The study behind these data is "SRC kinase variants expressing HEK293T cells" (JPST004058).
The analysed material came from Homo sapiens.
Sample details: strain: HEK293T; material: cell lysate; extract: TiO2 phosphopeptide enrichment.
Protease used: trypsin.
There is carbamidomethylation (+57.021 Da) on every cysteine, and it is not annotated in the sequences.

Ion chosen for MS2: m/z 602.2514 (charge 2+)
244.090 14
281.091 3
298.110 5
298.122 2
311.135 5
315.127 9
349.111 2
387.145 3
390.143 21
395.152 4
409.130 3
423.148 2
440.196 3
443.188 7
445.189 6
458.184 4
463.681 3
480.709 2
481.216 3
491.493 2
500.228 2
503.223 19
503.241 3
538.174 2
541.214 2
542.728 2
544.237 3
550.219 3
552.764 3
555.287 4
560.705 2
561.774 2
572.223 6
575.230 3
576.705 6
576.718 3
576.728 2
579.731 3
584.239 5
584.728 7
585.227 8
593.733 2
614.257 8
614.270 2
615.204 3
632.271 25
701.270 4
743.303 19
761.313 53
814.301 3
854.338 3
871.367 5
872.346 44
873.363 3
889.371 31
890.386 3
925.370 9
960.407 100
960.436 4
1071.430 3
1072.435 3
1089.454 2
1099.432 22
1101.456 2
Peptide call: NEAQEEIY[Phospho]K (prob. 0.99)
Modified residues: phosphorylation on Y8 | Bonds covered: 7 of 8 | From protein: Nucleolar GTP-binding protein 2 (GNL2, Q13823) | Position in protein: 191-199 | Measured neutral mass: 1202.488 Da | Residues whose order the peaks leave open: Y8-K9
What each peak is: y7 at 960.407 | y5 at 761.313 | y6-NH3 at 872.346 | y6 at 889.371 | y4 at 632.271 | y2 at 390.143 | y3 at 503.223 | y5-H2O at 743.303 | b2 at 244.090 | b3 at 315.127 | y4-H2O at 614.257 | b4 at 443.188 | y6²⁺ at 445.189 | b5 at 572.223 | y6-H2O at 871.367 | b6 at 701.270 | a5 at 544.237 | y8-NH3 at 1072.435 | internal EEIY[Phospho] at 615.204 | y8-H2O at 1071.430 | y7²⁺ at 480.709 | parent-NH3²⁺ at 593.733 | y8 at 1089.454